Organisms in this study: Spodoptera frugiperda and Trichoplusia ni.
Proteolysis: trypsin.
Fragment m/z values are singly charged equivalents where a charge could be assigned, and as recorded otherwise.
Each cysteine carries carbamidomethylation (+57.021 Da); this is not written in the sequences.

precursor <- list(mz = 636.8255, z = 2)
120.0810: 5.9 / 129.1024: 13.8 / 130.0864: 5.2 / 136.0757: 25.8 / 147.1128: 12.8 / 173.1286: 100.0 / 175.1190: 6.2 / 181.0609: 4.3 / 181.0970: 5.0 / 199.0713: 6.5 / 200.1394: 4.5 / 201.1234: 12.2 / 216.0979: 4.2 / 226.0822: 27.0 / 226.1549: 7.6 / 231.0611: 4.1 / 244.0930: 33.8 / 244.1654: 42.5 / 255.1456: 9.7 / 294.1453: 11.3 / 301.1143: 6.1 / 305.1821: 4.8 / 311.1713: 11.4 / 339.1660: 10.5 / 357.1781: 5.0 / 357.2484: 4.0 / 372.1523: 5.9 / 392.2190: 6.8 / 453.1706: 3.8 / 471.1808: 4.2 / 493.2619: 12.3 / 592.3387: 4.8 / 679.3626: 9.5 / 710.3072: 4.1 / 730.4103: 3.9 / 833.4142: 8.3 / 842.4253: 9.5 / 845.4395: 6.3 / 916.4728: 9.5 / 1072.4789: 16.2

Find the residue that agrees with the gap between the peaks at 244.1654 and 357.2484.
That is a gap of 113.0830, so it matches leucine or isoleucine (L/I) (residue mass 113.0841).

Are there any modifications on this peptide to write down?
No modifications to list.

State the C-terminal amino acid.
Lysine [K].

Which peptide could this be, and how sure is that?
* ENIADNASTIPK - 99%

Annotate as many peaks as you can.
147.1128: y1+
244.1654: y2+
357.2484: y3+
730.4103: y7+
845.4395: y8+
916.4728: y9+
244.0930: b2+
357.1781: b3+
129.1024: y1-H2O+
130.0864: y1-NH3+
226.1549: y2-H2O+
226.0822: b2-H2O+
339.1660: b3-H2O+
710.3072: b7-H2O+
216.0979: a2+
301.1143: int. ADN
372.1523: int. ADNA

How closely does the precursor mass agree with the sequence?
The expected m/z is 636.8251, making the error +0.6 ppm.